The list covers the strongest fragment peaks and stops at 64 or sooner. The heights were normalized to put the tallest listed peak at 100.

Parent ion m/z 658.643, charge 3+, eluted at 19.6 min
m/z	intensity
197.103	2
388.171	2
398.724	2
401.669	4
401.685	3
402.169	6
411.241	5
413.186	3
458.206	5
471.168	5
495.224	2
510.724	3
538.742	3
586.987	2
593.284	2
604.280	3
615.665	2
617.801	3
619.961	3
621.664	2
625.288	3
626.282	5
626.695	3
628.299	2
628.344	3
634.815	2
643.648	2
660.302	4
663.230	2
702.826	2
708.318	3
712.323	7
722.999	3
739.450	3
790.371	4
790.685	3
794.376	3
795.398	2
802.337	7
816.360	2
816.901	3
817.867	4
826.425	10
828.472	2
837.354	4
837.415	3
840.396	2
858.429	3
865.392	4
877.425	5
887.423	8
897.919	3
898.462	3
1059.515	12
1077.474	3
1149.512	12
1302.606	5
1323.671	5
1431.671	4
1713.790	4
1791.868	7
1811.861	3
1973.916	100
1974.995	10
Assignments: {"b6++": 401.669, "b7++": 458.206, "b3+": 471.168, "y5+": 625.288, "y6+": 712.323, "b6+": 802.337, "y14-H2O++": 816.901, "y9+": 1059.515, "b9+": 1149.512, "p+": 1973.916}
Top candidate: [Carbamidomethyl]-HEM[Oxidation]PPHIYAISESAYR 0.15; alternatively H[Carbamidomethyl]EM[Oxidation]PPHIYAISESAYR 0.15; alternatively HE[Carbamidomethyl]M[Oxidation]PPHIYAISESAYR 0.05
These differ only in where the modification sits.
Precursor neutral mass: 1972.907 Da

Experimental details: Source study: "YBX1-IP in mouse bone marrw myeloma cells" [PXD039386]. Organism of origin: Mus musculus. Proteins interacting with YBX1 were immunoprecipitated from total lysate of mouse bone marrow myeloma cells using a YBX1 antibody and identified by mass spectrometry. Recorded for this sample: material: bone marrow myeloma cells; treatment: immunoprecipitation with anti-YBX1 antibody; extract: YBX1 immunoprecipitate, in-gel trypsin digest. Proteolytic enzyme: trypsin. For these measurements the instrument was Q Exactive HF and fragmentation was done by CID.